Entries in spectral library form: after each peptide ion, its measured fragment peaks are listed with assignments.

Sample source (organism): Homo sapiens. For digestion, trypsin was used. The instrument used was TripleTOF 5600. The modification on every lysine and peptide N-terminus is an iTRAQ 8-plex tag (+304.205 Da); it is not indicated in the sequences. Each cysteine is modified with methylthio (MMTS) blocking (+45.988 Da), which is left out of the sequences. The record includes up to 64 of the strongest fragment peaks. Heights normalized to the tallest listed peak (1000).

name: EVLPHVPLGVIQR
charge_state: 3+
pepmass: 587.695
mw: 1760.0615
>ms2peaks
110.073 <103> [H immonium]
136.075 <89>
139.089 <64>
141.095 <83>
143.102 <83>
145.108 <115>
147.109 <56>
149.118 <45>
158.090 <77> [y1-NH3]
159.110 <51>
161.111 <57>
162.096 <64>
175.120 <142> [y1]
183.151 <89>
201.184 <227>
203.186 <70>
205.194 <38>
207.124 <108>
208.132 <38>
209.141 <38>
215.130 <58>
219.197 <192>
227.104 <38>
235.117 <115>
243.138 <70>
268.161 <102>
286.163 <45>
304.221 <38>
305.213 <110> [tag ion]
323.226 <51>
324.212 <43>
339.236 <51>
367.233 <45> [int. VPLG]
376.241 <45>
418.288 <97>
420.236 <38>
434.254 <327> [b1]
440.282 <64>
440.769 <70> [b5^2]
451.320 <329>
484.248 <96>
533.325 <391> [b2]
533.836 <45>
572.367 <90>
573.336 <77>
579.325 <52>
589.295 <82>
589.349 <44>
591.350 <64>
614.372 <51>
618.405 <45> [a3]
619.405 <57>
646.405 <457> [b3]
685.465 <39>
729.409 <57>
743.436 <58>
765.450 <45> [y7-NH3]
766.458 <51>
782.491 <1000> [y7]
870.497 <57>
871.470 <77>
881.508 <72>
881.545 <90> [y8]
979.600 <49> [b6]
Reliability: secure

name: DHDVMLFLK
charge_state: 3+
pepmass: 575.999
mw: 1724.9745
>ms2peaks
110.073 <404> [H immonium]
130.069 <143>
136.078 <129>
139.090 <158>
141.100 <219>
143.103 <173>
145.104 <158>
147.111 <158>
153.113 <100>
158.091 <115>
159.095 <220>
162.102 <101>
163.101 <115>
175.122 <100>
201.183 <899>
202.193 <86>
203.186 <373>
205.193 <201>
213.090 <115>
215.123 <86>
219.195 <288>
221.193 <115>
223.202 <86>
233.167 <72>
247.140 <86>
279.155 <115> [b2^2]
300.669 <86>
305.211 <158>
323.225 <144>
327.656 <86> [b3-H2O^2]
336.666 <420> [b3^2]
337.162 <187>
345.158 <72>
372.212 <86>
418.293 <100>
420.241 <451> [b1]
434.251 <219>
440.279 <173>
441.306 <80>
450.310 <72>
451.316 <1000> [y1]
451.723 <158> [b5^2]
452.215 <86>
508.268 <86> [b6^2]
531.300 <87>
546.332 <93>
564.404 <232> [y2]
580.314 <73>
580.362 <55>
645.423 <72>
672.331 <187> [b3]
681.405 <57>
711.482 <158> [y3]
712.472 <72>
729.391 <57>
771.382 <58>
771.402 <252> [b4]
790.428 <86>
815.465 <43>
902.451 <65> [b5]
921.508 <34>
956.471 <33>
1015.543 <43> [b6]
1016.480 <33>
Reliability: secure

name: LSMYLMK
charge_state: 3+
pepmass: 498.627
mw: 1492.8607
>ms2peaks
104.055 <123> [M immonium]
122.010 <145>
136.076 <909> [Y immonium]
141.100 <223>
143.105 <244>
145.107 <193>
147.111 <146>
149.119 <113>
159.099 <123>
169.134 <75>
175.121 <87>
187.095 <56>
190.146 <56>
201.184 <706>
203.186 <189>
215.127 <78>
217.141 <78>
219.193 <452>
221.196 <128>
223.200 <76>
229.123 <56>
235.094 <78>
249.152 <78>
304.226 <67>
305.213 <204> [tag ion]
376.238 <67>
390.294 <78> [a1]
417.288 <79>
418.295 <443> [b1]
420.237 <179>
424.280 <89>
450.306 <78>
451.314 <1000> [y1]
452.278 <309>
487.316 <428> [b2-H2O]
505.324 <480> [b2]
523.320 <171>
533.318 <113>
562.339 <123>
580.360 <167>
582.353 <368> [y2]
584.339 <89>
608.354 <86>
618.365 <253>
619.355 <55>
624.382 <56>
636.364 <674> [b3]
652.352 <297>
659.292 <59>
690.366 <56>
695.439 <197> [y3]
731.327 <34>
771.437 <145> [a4]
795.345 <33>
799.434 <260> [b4]
800.457 <56>
801.340 <134>
802.400 <44>
842.402 <45>
845.451 <22>
851.479 <22>
858.495 <22> [y4]
884.500 <22>
912.520 <151> [b5]
Reliability: secure

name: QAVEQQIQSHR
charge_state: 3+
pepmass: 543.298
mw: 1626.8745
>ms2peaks
110.073 <338> [H immonium]
129.066 <84>
139.086 <147>
141.093 <222>
143.107 <240>
145.104 <188>
147.110 <116>
158.082 <252>
159.101 <127>
160.089 <116>
161.111 <179>
162.096 <223>
163.113 <119>
166.102 <63>
175.118 <455> [y1]
201.183 <379>
203.182 <85>
205.195 <64>
207.125 <74>
219.191 <211>
221.195 <63>
225.098 <72> [int. SH]
227.103 <63>
229.116 <95> [int. VE]
240.100 <200>
254.147 <77>
258.108 <74> [int. EQ]
272.170 <222>
305.211 <139> [tag ion]
305.212 <203>
312.184 <126>
322.236 <127>
362.235 <95>
376.248 <95>
399.205 <201> [y3]
405.268 <63> [a1]
418.299 <105>
433.267 <1000> [b1]
440.268 <74>
451.309 <274>
476.314 <122> [a2]
487.279 <63> [b2-NH3]
489.280 <63>
504.303 <960> [b2]
510.254 <74>
527.268 <320> [y4]
546.368 <95>
564.410 <63>
575.375 <63> [a3]
580.359 <84>
603.376 <428> [b3]
640.353 <335> [y5]
641.331 <63>
732.415 <135> [b4]
751.417 <74>
752.384 <84>
768.421 <113> [y6]
860.481 <95> [b5]
896.437 <53>
897.475 <56>
1025.535 <63>
1085.226 <83>
1085.665 <158>
1627.844 <91>
Reliability: secure

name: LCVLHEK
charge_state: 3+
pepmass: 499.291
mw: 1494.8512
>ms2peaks
110.071 <1000> [H immonium]
122.008 <47>
129.104 <40>
130.075 <36>
138.066 <29>
139.086 <44>
141.097 <95>
143.100 <199>
145.106 <178>
147.108 <119>
149.115 <36>
159.102 <60>
161.110 <81>
163.113 <47>
166.063 <36>
175.120 <38>
187.131 <27>
201.182 <468>
203.184 <128>
205.189 <109>
215.123 <41>
219.193 <253>
221.100 <34>
221.192 <43>
223.153 <28> [int. LH-CO]
223.202 <37>
233.130 <36>
234.126 <35>
239.114 <55> [int. HE-CO]
249.098 <67> [int. HE-H2O]
251.148 <54> [int. LH]
267.107 <75> [int. HE]
285.122 <27>
304.223 <43>
305.203 <28>
305.214 <188>
323.221 <41>
341.203 <29>
344.158 <27>
362.171 <44>
390.301 <74> [a1]
417.290 <32>
418.289 <674> [b1]
440.279 <61>
450.307 <38>
451.315 <461> [y1]
454.200 <36>
487.315 <464>
523.284 <29> [b6^2]
539.301 <83> [a2]
562.344 <139> [y2-H2O]
566.279 <32>
567.284 <854> [b2]
580.356 <369> [y2]
586.387 <116>
596.336 <30>
638.362 <152> [a3]
666.359 <606> [b3]
717.412 <116>
717.419 <173> [y3]
751.433 <42>
779.434 <379> [b4]
916.490 <48> [b5]
1495.847 <187> [precursor]
Reliability: secure